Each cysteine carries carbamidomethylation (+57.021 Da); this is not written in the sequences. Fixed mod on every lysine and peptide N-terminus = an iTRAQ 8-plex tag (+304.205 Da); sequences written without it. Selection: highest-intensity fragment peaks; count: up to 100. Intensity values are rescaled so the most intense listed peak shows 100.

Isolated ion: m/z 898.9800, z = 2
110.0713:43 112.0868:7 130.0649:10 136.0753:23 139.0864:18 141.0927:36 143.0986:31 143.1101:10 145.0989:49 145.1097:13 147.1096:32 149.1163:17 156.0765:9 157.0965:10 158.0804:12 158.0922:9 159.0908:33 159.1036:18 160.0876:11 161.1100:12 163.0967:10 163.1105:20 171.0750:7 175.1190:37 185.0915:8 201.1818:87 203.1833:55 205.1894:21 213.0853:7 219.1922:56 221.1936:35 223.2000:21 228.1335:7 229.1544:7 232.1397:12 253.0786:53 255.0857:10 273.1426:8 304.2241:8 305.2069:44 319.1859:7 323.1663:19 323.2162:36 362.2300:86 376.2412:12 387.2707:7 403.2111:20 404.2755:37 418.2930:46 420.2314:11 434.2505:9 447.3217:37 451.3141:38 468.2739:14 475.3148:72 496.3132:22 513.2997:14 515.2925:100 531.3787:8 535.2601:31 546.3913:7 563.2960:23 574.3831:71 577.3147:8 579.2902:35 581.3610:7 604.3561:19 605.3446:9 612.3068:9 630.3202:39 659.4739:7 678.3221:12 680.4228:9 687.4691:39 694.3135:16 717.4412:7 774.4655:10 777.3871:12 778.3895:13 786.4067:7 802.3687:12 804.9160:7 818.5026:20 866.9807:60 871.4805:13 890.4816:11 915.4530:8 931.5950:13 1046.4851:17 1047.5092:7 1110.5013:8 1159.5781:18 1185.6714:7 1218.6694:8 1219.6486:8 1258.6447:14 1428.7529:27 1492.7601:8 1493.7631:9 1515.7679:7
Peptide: GIVIMIGDN[+0.9840]TVM[+15.9949]GR (almost certain, 99%)
PTMs: deamidation on N9 and oxidation on M12
Elemental formula: C69[13C]7H133N20[15N]O24S2
Calculated monoisotopic mass: 1795.9479 Da
Precursor mass error: -1.4 ppm
Matched intensity: 35%
Peak labels: Imm-R-17 112.09, y1-17 158.09, y1 175.12, y2 232.14, b1 362.23, a2 447.32, b2 475.31, y5-64 515.29, a3 546.39, b3 574.38, y5 579.29, y6-64 630.32, a4 659.47, b4 687.47, y6 694.31, y8-64 802.37, b5 818.50, prec-64(2+) 866.98, prec-17(2+) 890.48, y9-64 915.45, b6 931.60, y10-64 1046.49, y10 1110.50, y11-64 1159.58, b9 1218.67, y12-64 1258.64

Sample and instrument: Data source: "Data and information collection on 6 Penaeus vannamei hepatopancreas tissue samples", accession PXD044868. The biological material was derived from Penaeus vannamei. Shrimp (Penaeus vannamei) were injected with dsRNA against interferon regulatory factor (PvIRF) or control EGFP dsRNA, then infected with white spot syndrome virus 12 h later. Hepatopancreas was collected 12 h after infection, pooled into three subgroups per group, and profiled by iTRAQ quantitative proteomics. Protease for the digest: trypsin. Recorded on Q Exactive HF.